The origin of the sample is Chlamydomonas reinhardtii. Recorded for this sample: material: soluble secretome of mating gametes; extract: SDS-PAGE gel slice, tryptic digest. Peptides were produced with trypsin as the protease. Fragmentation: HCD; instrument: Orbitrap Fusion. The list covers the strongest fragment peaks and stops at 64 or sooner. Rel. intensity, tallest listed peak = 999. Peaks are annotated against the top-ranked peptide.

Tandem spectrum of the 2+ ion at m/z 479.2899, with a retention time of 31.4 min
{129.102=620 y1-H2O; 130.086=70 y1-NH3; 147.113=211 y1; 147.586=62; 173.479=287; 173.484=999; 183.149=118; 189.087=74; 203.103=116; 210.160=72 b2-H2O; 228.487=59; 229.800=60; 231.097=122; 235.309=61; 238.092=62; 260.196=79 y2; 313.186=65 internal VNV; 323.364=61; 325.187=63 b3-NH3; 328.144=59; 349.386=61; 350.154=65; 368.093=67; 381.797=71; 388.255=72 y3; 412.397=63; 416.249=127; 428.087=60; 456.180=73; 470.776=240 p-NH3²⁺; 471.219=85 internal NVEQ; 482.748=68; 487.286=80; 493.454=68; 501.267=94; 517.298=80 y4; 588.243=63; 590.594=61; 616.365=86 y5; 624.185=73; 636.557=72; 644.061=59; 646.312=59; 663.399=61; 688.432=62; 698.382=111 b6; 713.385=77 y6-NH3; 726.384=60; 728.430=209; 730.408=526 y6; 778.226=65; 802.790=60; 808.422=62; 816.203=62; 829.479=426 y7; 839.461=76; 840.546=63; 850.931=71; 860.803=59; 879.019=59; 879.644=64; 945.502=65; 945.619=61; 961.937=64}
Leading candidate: KVNVEQLK (0.99)
Modifications: none; Molecular formula: C42H76N12O13; Precursor mass error: -0.2 ppm; Matched intensity: 38%; Bond coverage: 7 of 7; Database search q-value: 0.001; From protein: L-ascorbate peroxidase (apx1, O49822); Protein positions: 30-37; Protein's organism: Chlamydomonas reinhardtii; Termini: one end was not made by the enzyme; Order taken from the database: none